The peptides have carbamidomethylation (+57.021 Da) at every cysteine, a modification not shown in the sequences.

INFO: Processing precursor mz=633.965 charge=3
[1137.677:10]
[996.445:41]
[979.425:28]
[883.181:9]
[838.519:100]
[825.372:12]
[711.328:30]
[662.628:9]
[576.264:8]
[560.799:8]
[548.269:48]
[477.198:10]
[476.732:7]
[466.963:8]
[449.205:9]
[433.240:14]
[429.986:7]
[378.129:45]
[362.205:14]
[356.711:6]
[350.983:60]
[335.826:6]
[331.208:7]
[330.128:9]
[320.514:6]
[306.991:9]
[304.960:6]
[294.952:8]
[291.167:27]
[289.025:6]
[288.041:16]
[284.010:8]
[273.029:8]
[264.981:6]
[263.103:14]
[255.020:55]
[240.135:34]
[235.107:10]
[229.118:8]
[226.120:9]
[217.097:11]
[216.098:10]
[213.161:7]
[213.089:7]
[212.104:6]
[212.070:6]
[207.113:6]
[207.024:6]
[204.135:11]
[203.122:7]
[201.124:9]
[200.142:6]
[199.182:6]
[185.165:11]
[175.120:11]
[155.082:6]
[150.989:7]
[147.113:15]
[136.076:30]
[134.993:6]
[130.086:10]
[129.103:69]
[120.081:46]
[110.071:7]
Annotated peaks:
mz,ion
147.113,y1
204.135,y2
291.167,y3
362.205,y4
433.240,y5
548.269,y6
711.328,y7
825.372,y8
996.445,y10
263.103,b2
378.129,b3
477.198,b4
576.264,b5
129.103,y1-H2O
130.086,y1-NH3
979.425,y10-NH3
235.107,a2
449.205,a4
216.098,ASG internal
330.128,DDV internal
120.081,imm(F)
136.076,imm(Y)
Top candidate: FDDVVTNLGNNYDAASGK, very strong, 99%
PTMs: none | Elemental formula: C81H122N22O31 | Intensity explained: 49% | Bond coverage: 13 of 17

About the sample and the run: The material is from Homo sapiens. Proteins were subjected to digestion with trypsin. Fragmentation: HCD.